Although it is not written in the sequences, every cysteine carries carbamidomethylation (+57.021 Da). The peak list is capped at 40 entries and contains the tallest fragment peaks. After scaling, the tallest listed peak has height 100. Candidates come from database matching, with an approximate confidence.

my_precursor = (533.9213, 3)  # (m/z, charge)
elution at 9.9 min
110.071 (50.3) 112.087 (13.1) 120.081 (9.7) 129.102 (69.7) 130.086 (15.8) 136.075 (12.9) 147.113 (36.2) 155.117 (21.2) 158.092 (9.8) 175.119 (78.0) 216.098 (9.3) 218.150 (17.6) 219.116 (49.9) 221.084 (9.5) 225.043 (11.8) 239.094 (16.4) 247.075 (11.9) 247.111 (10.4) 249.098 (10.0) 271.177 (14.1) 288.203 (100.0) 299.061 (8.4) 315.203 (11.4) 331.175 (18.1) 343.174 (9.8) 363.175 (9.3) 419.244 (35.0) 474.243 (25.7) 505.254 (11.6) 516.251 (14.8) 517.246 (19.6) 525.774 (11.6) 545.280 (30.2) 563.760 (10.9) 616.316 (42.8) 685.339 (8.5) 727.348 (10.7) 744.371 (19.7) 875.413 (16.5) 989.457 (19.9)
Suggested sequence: M[Oxidation]VVQHNMQAANANR
Est. probability: 0.99
PTMs: oxidation on M1
Formula: C63H106N24O21S2
Theoretical neutral mass: 1598.7406 Da
Backbone bonds with an ion: 9 of 13
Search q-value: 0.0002
Neutral mass: 1598.742 Da
Order not fixed by the main ion series: M1-V2, V3-Q4, N11-N13
Assignments: imm. H 110.071, imm. R-NH3 112.087, y1-NH3+ 158.092, y1+ 175.119, a2+ 219.116, b2+ 247.111, y3-NH3+ 343.174, b6++ 363.175, b4+ 474.243, y5+ 545.280, b10++ 563.760, y6+ 616.316, y7-NH3+ 727.348, y7+ 744.371, y8+ 875.413, y9+ 989.457

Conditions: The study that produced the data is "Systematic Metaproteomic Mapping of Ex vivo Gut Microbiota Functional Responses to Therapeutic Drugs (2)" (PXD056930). Sample conditions: organism: human gut metagenome; material: feces (ex vivo cultured gut microbiota). Protease for the digest: trypsin. Acquired on Orbitrap Exploris 480 with HCD.